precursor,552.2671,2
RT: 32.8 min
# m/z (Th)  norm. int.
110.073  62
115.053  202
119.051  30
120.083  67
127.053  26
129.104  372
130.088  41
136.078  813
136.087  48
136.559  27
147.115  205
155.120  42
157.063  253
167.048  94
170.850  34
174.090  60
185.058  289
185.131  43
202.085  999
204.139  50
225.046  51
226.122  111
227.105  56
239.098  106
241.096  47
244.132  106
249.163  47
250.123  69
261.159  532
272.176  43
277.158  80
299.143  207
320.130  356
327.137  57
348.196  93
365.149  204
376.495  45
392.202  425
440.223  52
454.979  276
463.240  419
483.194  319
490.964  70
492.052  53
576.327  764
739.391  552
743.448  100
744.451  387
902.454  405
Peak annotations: y1+ at 147.115 | y2+ at 261.159 | y3+ at 392.202 | y4+ at 463.240 | y5+ at 576.327 | y6+ at 739.391 | y7+ at 902.454 | b2+ at 202.085 | b3+ at 365.149 | y1-H2O+ at 129.104 | y1-NH3+ at 130.088 | y2-NH3+ at 244.132 | b2-NH3+ at 185.058 | a2+ at 174.090 | int. LA at 185.131 | int. YL-CO at 249.163 | int. YL at 277.158 | int. YY-CO at 299.143 | int. YY at 327.137 | int. YLA at 348.196 | int. YYL at 440.223 | imm. Y at 136.078
Possible sequences:
1. SNYYLAMNK: 0.99
PTMs: none
Theoretical neutral mass: 1102.5117 Da
Precursor error: +7.2 ppm
Explained intensity: 69%
Bonds covered: 7 of 8
Protein: Fibroblast growth factor 10 (FGF10, O15520)
Protein positions: 128-136
Measured neutral mass: 1102.520 Da
Stretches of unproven order: S1-N2

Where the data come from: The analysed material came from Homo sapiens. Fragmented by HCD.